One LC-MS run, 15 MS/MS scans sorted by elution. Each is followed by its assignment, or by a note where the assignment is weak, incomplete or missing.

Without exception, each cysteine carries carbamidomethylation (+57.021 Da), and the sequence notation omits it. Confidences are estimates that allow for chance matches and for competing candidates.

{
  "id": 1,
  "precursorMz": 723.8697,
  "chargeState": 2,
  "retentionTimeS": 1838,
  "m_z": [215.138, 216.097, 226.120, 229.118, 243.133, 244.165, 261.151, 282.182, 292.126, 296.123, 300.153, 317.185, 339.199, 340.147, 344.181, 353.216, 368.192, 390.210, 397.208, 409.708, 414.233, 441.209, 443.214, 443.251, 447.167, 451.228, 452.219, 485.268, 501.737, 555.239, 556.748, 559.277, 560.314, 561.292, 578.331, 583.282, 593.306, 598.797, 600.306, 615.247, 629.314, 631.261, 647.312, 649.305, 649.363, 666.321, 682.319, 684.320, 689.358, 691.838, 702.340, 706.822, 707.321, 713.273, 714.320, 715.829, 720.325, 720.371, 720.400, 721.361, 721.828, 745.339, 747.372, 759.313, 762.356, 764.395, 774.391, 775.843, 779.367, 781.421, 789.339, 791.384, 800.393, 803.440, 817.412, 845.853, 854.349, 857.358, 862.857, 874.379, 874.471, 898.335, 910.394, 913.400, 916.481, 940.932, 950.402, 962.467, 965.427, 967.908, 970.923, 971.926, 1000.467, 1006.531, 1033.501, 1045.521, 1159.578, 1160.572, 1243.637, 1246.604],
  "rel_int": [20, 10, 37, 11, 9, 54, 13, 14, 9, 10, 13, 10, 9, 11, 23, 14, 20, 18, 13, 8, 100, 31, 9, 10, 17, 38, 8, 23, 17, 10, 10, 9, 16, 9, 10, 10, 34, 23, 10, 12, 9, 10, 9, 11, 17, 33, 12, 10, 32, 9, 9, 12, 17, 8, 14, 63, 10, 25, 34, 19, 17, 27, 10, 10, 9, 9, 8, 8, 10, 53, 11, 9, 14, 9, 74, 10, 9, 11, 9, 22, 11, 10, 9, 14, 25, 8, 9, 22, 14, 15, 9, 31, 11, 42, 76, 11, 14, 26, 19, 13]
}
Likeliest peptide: SQPQPQPQAAPLAN
Conf.: 0.99
Error: -1.0 ppm
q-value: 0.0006
Observed mass: 1445.725 Da
Residues the ladder does not order: S1-Q2, P3-Q4, P5-Q6, P7-A9, A13-N14
Matched peaks: b2 (216.097) | APL internal (282.182) | b3-NH3 (296.123) | y3-NH3 (300.153) | y3 (317.185) | AAPL internal (353.216) | PQAA internal (368.192) | y4-NH3 (397.208) | y4 (414.233) | b4 (441.209) | QPQP internal (451.228) | y5 (485.268) | PQAAPL internal (578.331) | PQPQAA internal (593.306) | b6 (666.321) | y8-NH3 (764.395) | y8 (781.421) | b9 (962.467) | y10 (1006.531) | b10 (1033.501) | b12 (1243.637)

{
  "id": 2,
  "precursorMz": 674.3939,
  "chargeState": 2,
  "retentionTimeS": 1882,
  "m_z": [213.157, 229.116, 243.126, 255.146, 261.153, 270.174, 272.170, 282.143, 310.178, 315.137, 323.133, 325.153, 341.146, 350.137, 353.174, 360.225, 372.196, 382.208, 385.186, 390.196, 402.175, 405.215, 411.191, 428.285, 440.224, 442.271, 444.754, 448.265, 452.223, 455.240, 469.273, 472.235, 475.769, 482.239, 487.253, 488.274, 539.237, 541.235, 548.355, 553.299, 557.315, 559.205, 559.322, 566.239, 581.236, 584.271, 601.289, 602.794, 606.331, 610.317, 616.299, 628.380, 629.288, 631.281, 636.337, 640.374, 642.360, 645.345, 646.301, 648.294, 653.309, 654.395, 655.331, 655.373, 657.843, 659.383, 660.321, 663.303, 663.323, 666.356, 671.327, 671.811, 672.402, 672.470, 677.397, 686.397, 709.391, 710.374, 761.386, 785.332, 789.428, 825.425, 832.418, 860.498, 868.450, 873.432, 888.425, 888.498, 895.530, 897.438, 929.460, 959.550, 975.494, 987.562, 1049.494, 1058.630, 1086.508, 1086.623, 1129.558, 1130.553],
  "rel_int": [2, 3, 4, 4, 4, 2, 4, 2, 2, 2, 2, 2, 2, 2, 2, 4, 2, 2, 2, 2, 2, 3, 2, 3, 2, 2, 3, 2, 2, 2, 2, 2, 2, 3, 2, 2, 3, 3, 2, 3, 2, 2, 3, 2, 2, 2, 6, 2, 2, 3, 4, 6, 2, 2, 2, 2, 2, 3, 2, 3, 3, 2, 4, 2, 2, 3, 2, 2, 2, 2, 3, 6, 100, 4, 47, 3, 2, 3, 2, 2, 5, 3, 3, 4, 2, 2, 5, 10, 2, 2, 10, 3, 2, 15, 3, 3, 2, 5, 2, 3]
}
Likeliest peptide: RVLSGEFVVVNK at M+1
Conf.: 0.45
Observed mass: 1346.773 Da (M+1 peak)
Matched peaks: y2 (261.153) | y3 (360.225) | y4-NH3 (442.271) | b8^2 (444.754) | b6 (642.360) | b7 (789.428) | a8 (860.498) | b8 (888.498) | b9 (987.562) | b10 (1086.623)

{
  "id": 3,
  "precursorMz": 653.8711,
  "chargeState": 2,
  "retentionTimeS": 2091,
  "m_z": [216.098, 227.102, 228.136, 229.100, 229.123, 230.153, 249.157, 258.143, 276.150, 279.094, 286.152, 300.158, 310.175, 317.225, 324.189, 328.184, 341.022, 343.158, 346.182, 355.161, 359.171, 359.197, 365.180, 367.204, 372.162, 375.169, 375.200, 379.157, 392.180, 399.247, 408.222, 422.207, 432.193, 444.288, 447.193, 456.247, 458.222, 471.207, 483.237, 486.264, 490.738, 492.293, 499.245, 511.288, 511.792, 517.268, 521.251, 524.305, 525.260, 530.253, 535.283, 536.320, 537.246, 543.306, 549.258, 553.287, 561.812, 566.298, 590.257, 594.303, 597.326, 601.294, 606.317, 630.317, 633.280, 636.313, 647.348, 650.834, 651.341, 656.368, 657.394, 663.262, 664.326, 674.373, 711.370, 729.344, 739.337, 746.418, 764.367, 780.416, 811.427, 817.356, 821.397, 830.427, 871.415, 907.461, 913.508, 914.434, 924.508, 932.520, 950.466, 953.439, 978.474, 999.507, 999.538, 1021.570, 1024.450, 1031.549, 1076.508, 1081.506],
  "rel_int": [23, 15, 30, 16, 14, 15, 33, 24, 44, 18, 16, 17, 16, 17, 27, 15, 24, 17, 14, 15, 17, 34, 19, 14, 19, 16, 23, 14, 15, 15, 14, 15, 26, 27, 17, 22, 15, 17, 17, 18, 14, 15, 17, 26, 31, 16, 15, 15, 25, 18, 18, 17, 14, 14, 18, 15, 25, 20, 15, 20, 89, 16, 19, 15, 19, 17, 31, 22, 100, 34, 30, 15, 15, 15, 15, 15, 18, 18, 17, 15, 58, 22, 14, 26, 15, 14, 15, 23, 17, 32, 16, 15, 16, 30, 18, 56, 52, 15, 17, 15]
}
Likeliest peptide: LATPLHAEVVEK
Conf.: 0.99
Error: -1.2 ppm
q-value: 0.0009
Observed mass: 1305.728 Da
Residues the ladder does not order: A7-V9, E11-K12
Matched peaks: y2-H2O (258.143) | y2 (276.150) | EVV-H2O internal (310.175) | EVV internal (328.184) | b8-H2O^2 (408.222) | y9^2 (511.288) | y9^2 iso1 (511.792) | y10^2 (561.812) | y11^2 (597.326) | PLHAEV internal (647.348) | y6-H2O (656.368) | y6 (674.373) | y7 (811.427) | y8 (924.508) | b9 (932.520) | y9 (1021.570)

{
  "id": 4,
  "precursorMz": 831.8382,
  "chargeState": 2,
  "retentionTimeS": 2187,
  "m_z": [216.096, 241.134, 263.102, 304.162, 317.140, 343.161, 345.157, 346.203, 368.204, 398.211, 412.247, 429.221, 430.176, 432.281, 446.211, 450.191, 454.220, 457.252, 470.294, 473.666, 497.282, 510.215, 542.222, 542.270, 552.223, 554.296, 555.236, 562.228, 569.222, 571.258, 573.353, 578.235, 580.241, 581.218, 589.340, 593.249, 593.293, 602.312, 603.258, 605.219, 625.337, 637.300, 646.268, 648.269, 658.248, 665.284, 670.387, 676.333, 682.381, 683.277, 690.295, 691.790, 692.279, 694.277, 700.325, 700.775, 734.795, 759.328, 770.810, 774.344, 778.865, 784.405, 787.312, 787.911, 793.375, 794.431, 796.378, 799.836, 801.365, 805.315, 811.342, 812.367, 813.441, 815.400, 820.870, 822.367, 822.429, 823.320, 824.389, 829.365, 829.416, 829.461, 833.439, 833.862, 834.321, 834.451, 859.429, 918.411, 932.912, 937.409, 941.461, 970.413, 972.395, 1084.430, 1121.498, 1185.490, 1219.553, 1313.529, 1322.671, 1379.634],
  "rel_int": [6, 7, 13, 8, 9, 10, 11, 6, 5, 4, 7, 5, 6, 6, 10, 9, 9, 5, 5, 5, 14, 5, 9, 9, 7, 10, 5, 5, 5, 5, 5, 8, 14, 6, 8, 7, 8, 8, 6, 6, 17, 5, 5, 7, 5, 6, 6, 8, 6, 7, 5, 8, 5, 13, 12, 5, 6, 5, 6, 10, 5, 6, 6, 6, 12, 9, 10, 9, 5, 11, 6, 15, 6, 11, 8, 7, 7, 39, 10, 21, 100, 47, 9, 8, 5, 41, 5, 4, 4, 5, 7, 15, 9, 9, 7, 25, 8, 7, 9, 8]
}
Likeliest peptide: DFSQTNFENEM(+15.99)ER
Conf.: 0.99
Error: -0.6 ppm
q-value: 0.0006
Observed mass: 1661.662 Da
Residues the ladder does not order: D1-F2, N6-F7, E10-M11, E12-R13
Matched peaks: b2 (263.102) | y2 (304.162) | y4-H2O (562.228) | y4 (580.241) | y9^2 (593.249) | y10-H2O^2 (648.269) | y11-H2O^2 (691.790) | y11-NH3^2 (692.279) | y5 (694.277) | y6-CH4SO (759.328) | p-CH4SO^2 (799.836) | y6-H2O (805.315) | y6 (823.320) | y8 (1084.430) | y9 (1185.490) | y10 (1313.529)

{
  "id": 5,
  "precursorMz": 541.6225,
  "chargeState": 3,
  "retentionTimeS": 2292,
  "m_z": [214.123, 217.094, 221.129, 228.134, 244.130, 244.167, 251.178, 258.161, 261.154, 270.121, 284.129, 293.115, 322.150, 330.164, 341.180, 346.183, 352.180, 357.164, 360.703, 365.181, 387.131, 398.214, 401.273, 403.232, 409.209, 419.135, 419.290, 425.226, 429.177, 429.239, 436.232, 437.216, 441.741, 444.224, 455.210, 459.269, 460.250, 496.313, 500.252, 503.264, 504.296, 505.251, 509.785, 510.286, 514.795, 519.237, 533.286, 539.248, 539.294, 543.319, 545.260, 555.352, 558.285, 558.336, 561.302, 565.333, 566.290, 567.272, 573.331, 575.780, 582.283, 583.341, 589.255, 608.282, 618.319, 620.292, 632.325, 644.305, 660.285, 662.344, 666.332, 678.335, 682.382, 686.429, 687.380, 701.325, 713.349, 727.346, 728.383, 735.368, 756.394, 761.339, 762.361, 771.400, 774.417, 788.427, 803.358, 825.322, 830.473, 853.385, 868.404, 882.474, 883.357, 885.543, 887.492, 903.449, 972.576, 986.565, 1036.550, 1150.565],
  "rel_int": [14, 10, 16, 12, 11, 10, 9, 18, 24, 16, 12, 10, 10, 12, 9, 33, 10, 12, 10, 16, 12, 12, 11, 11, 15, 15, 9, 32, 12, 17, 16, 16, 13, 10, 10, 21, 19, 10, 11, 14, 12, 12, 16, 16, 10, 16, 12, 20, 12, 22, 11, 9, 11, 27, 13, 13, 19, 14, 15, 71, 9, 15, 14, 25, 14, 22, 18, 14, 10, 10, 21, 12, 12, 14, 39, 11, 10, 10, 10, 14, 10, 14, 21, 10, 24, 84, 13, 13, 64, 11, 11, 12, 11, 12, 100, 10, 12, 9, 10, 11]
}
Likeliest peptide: (+26.02)-IKEVSHEWDLVNK
Conf.: 0.80
Observed mass: 1621.846 Da
Matched peaks: y2-NH3 (244.130) | b2-NH3 (251.178) | y2 (261.154) | b6^2 (360.703) | b7^2 (425.226) | b4 (496.313) | a5 (555.352) | b5-H2O (565.333) | b9-NH3^2 (567.272) | b9^2 (575.780) | b5 (583.341) | b10^2 (632.325) | y11^2 (678.335) | y6-H2O (756.394) | y6 (774.417) | y7 (903.449) | b9 (1150.565)

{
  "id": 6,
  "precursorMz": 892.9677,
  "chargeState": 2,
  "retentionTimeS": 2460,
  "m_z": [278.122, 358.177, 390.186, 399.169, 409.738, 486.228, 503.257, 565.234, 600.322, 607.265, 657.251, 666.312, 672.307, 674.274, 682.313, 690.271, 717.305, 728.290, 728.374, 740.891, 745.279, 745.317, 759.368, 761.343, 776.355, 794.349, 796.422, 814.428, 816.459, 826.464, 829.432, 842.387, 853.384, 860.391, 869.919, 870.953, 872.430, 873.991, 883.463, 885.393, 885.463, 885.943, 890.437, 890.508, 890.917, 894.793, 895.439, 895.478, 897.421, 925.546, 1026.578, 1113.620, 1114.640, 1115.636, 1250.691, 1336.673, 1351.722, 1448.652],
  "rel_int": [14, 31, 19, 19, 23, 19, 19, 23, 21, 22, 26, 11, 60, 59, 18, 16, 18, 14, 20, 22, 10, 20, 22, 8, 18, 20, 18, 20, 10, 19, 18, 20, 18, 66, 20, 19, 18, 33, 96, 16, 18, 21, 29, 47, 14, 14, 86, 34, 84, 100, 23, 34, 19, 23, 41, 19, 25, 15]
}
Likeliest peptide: TGFQTHSTPVLLAAGER
Conf.: 0.90
Error: -0.5 ppm
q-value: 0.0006
Observed mass: 1783.921 Da
Residues the ladder does not order: T1-Q4, P9-L12, A13-R17
Matched peaks: y5-NH3 (486.228) | y5 (503.257) | b6 (672.307) | b8-H2O (842.387) | b8 (860.391) | y9 (925.546) | y10 (1026.578) | y11 (1113.620) | y12 (1250.691) | b13-NH3 (1336.673) | y13 (1351.722)

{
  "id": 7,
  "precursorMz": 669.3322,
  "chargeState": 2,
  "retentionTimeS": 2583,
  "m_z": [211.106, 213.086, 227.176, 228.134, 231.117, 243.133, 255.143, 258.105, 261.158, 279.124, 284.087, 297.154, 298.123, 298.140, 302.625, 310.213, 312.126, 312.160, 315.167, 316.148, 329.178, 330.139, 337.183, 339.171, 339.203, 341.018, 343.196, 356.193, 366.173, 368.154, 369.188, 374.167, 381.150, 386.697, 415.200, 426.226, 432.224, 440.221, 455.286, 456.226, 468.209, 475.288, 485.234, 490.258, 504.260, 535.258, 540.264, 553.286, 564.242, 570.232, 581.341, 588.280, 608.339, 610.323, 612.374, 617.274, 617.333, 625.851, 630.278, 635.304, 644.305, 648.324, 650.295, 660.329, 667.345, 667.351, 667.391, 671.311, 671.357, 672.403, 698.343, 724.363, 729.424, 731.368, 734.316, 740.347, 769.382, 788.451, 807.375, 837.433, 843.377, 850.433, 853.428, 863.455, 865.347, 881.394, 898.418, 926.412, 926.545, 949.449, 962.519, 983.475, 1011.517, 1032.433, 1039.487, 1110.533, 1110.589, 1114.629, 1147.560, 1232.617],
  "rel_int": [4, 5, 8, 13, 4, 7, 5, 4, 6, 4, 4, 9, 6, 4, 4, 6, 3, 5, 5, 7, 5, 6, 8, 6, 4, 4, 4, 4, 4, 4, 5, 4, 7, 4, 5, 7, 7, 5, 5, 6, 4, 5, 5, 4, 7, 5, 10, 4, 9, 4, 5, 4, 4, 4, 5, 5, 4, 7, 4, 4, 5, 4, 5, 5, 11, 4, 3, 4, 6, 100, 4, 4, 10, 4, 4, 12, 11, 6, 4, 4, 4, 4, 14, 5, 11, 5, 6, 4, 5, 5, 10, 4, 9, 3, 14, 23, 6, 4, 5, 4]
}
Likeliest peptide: NLAGEIAQ(+0.98)EYTK
Conf.: 0.98
Error: -0.9 ppm
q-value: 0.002
Observed mass: 1336.650 Da
Residues the ladder does not order: N1-L2, A7-Q8, E9-K12
Matched peaks: b2-NH3 (211.106) | b2 (228.134) | b4-NH3 (339.171) | b4 (356.193) | b5-NH3 (468.209) | b5 (485.234) | y4 (540.264) | p-H2O^2 (660.329) | y6 (740.347) | y7 (853.428) | y9 (1039.487) | y10 (1110.533)

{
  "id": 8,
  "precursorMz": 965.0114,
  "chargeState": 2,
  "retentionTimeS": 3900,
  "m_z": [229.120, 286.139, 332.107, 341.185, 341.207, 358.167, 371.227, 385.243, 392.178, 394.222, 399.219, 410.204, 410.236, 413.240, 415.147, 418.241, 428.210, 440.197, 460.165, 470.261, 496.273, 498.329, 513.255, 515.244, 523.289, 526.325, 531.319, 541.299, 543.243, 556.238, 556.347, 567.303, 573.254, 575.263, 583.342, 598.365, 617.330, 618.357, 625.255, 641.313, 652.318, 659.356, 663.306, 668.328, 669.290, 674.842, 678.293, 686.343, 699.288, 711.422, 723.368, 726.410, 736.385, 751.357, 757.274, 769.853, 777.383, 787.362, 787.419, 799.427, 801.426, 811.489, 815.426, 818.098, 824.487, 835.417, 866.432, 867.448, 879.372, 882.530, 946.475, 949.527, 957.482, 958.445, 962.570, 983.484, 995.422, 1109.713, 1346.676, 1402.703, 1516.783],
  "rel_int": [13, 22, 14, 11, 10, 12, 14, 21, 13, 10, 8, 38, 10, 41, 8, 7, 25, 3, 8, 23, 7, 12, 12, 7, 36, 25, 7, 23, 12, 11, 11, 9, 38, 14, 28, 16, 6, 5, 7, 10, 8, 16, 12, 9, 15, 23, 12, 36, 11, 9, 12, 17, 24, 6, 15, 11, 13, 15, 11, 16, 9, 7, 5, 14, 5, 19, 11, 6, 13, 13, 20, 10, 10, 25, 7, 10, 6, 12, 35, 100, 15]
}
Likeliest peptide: ALDLIGPLN(+0.98)GMTNSLSGVR
Conf.: 0.55
Close rivals: ALDLIGPLNGMTN(+0.98)SLSGVR - 0.10
Observed mass: 1928.008 Da
Matched peaks (best match): a4 (385.243) | b4 (413.240) | y4 (418.241) | a5 (498.329) | b5 (526.325) | y5 (531.319) | b6 (583.342) | y6 (618.357) | y16^2 (815.426) | y9-H2O (946.475) | y13 (1346.676) | y15 (1516.783)

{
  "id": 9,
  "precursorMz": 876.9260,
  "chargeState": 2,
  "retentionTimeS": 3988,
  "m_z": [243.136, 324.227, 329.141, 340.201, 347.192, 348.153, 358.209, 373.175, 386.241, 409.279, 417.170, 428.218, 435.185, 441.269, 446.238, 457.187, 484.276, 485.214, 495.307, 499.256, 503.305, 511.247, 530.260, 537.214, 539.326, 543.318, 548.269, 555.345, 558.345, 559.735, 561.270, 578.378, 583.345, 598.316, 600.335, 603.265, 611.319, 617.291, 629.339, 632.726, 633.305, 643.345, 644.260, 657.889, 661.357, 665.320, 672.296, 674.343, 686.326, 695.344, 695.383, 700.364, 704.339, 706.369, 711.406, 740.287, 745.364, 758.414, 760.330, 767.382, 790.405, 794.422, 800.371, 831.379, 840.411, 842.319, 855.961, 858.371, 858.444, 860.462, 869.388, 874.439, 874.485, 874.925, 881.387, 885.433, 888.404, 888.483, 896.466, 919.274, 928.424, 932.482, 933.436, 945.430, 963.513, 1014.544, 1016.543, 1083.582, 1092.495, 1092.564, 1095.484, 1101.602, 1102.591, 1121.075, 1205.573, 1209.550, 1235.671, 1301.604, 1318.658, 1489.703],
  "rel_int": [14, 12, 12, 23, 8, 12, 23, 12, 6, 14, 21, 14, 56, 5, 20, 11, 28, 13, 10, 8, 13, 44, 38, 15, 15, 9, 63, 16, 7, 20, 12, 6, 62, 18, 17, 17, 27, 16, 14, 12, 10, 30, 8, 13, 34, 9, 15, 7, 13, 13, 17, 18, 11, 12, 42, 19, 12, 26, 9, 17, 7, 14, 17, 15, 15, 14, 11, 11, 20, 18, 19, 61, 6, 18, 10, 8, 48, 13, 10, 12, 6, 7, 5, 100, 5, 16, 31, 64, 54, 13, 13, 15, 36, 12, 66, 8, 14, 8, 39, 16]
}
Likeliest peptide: SFAEILFGGVDN(+0.98)GSPGGK
Conf.: 0.85
Error: +0.5 ppm
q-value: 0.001
Observed mass: 1751.837 Da
Residues the ladder does not order: S1-E4, V10-D11, N12-S14, P15-K18
Matched peaks: FAE internal (348.153) | y4 (358.209) | b4-H2O (417.170) | y5-NH3 (428.218) | b4 (435.185) | b5-H2O (530.260) | b5 (548.269) | y7 (617.291) | b6-H2O (643.345) | b6 (661.357) | b7-H2O (790.405) | y9 (831.379) | y10 (888.404) | y11 (945.430) | y12 (1092.495) | y13 (1205.573) | y14 (1318.658)

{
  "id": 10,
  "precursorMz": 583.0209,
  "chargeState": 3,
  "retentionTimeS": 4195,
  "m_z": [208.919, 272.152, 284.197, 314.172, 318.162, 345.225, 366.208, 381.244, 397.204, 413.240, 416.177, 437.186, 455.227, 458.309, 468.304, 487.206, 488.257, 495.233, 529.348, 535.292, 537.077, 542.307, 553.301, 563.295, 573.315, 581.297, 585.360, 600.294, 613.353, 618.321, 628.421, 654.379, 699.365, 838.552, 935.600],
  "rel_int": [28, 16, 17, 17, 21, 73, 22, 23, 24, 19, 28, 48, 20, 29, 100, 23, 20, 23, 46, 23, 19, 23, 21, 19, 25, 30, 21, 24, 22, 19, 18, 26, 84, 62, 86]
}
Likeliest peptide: SAQEAIVLPPLVALAVR
Conf.: 0.99
Error: +0.3 ppm
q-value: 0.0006
Observed mass: 1746.041 Da
Residues the ladder does not order: S1-E4, P10-L11, A15-R17
Matched peaks: AIV internal (284.197) | EAI internal (314.172) | y3 (345.225) | EAIV internal (413.240) | b4 (416.177) | y4 (458.309) | y9^2 (468.304) | b5 (487.206) | y5 (529.348) | b6 (600.294) | y6 (628.421) | b7 (699.365) | y8 (838.552) | y9 (935.600)

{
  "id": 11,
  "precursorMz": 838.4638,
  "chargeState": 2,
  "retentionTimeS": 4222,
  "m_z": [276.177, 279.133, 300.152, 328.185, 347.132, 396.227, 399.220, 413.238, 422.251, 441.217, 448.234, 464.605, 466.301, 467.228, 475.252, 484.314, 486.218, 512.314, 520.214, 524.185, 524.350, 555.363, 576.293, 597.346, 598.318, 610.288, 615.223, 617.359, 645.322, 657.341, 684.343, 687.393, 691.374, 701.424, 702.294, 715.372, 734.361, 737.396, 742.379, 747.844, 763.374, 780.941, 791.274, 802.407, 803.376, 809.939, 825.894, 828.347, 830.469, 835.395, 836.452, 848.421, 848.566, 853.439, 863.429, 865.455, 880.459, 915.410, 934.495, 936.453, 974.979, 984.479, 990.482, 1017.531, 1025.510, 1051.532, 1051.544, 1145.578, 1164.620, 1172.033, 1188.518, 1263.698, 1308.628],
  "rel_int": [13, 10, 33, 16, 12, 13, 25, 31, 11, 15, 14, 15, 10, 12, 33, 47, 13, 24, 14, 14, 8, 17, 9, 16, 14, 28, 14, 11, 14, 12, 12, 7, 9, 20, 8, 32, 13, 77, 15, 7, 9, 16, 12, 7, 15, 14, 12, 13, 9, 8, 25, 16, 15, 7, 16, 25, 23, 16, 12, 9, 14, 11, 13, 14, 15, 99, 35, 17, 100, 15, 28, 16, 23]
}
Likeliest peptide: LADLVIWQPAFFGAK
Conf.: 0.90
Error: -0.2 ppm
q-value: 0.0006
Observed mass: 1674.913 Da
Residues the ladder does not order: L1-D3, P9-K15
Matched peaks: b3 (300.152) | DLV internal (328.185) | ADLV internal (399.220) | b4 (413.238) | y7 (737.396) | y8-NH3 (848.421) | y8 (865.455) | y9 (1051.532) | y10 (1164.620) | y11 (1263.698)

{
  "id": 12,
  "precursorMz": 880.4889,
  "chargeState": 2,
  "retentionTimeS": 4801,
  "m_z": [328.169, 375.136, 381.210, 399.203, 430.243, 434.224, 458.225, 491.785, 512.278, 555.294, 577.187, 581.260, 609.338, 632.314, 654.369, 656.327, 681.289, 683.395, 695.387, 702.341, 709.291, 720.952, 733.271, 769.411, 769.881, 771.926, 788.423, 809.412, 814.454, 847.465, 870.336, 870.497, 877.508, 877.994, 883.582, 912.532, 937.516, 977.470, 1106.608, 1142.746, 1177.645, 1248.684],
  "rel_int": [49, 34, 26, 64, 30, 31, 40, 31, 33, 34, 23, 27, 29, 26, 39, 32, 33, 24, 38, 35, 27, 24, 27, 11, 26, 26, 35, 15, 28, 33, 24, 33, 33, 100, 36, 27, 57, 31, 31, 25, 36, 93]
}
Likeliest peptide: LAPMVAAGLEFLLN(+0.98)ATK
Conf.: 0.50
Observed mass: 1758.963 Da
Matched peaks: y4 (434.224) | b7 (654.369) | y15^2 (788.423) | y10 (1106.608) | y11 (1177.645) | y12 (1248.684)

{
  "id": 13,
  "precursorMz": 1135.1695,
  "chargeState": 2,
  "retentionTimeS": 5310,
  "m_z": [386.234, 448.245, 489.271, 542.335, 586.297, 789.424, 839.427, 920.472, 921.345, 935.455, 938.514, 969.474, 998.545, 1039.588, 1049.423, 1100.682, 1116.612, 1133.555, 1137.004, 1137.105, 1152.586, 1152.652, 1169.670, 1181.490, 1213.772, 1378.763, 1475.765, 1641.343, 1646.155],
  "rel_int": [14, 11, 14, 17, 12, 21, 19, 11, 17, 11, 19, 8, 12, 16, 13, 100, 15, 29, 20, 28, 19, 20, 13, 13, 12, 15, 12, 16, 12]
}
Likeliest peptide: AIMLLLNGETIPQLFITIIR
Conf.: 0.60
Observed mass: 2268.324 Da
Matched peaks: b5 (542.335) | b9-NH3 (938.514) | y9 (1100.682) | b11-NH3 (1152.652) | b11 (1169.670) | y10 (1213.772)

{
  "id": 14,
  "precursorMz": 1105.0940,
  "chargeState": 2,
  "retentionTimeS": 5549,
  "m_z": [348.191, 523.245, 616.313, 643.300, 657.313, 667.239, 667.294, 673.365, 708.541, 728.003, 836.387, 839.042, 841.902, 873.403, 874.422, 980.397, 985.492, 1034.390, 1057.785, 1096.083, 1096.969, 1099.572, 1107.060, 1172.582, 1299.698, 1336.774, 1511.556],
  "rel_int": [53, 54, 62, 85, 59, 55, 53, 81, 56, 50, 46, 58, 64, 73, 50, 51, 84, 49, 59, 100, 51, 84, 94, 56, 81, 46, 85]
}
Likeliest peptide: no peptide assigned
Observed mass: 2208.173 Da

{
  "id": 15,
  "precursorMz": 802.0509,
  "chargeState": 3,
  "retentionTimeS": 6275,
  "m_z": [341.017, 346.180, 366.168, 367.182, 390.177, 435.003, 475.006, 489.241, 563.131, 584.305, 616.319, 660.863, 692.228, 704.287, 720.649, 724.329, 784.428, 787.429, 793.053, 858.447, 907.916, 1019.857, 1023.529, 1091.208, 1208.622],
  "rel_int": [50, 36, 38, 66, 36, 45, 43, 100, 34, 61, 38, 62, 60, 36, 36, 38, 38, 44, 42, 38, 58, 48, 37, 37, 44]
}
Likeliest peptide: QGEESSIEDLMDLVQQIVSFH
Conf.: 0.60
Observed mass: 2403.131 Da
Matched peaks: y3 (390.177) | y4 (489.241) | y10-H2O^2 (584.305) | y7 (858.447)

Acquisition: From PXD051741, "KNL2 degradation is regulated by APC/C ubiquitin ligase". Origin (species): Arabidopsis thaliana. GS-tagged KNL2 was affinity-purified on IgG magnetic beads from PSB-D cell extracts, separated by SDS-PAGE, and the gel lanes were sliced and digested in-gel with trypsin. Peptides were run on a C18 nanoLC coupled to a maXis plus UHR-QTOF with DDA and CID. Recorded for this sample: extract: IgG bead affinity purification, in-gel tryptic digest. Digested with trypsin. The instrument in this experiment was maXis.